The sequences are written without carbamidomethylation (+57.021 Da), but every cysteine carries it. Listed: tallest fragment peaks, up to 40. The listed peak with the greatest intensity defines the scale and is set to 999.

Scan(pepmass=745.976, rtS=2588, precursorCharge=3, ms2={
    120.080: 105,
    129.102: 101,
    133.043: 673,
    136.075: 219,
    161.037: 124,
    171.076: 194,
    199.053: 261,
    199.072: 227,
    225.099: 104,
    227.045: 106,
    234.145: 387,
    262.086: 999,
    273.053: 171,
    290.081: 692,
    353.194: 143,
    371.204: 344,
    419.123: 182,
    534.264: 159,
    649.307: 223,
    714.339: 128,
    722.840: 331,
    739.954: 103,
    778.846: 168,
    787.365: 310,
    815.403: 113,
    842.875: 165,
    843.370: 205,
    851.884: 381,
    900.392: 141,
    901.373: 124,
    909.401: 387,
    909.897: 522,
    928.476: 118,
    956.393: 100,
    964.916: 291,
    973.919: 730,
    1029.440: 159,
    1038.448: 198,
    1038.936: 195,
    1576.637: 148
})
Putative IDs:
1. CEEDEEFTCRAFQYHSK | secure
Molecular formula: C94H134N26O34S2
Monoisotopic mass: 2234.8997 Da
Bond coverage: 10 of 16
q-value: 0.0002
Neutral mass: 2234.906 Da
Residues whose order the peaks leave open: T8-Q13, S16-K17
Peak assignments:
120.080: Imm-F
129.102: y1-H2O
133.043: a1
136.075: Imm-Y
225.099: internal HS
234.145: y2
262.086: a2
290.081: b2
353.194: y3-H2O
371.204: y3
419.123: b3
534.264: y4
649.307: y10^2+
722.840: y11^2+
778.846: y12-NH3^2+
787.365: y12^2+
842.875: y13-H2O^2+
843.370: y13-NH3^2+
851.884: y13^2+
900.392: y14-H2O^2+
909.401: y14^2+
909.897: y14^2+ isotope
964.916: y15-H2O^2+
973.919: y15^2+
1029.440: y16-H2O^2+
1038.448: y16^2+

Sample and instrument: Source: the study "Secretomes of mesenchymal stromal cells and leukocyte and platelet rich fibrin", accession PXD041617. Sample: Homo sapiens. Sample conditions: material: L-PRF conditioned medium; extract: conditioned medium, 3 kDa ultrafiltration. The digesting enzyme was trypsin. Spectra were acquired by HCD fragmentation; the instrument was LTQ Orbitrap Elite.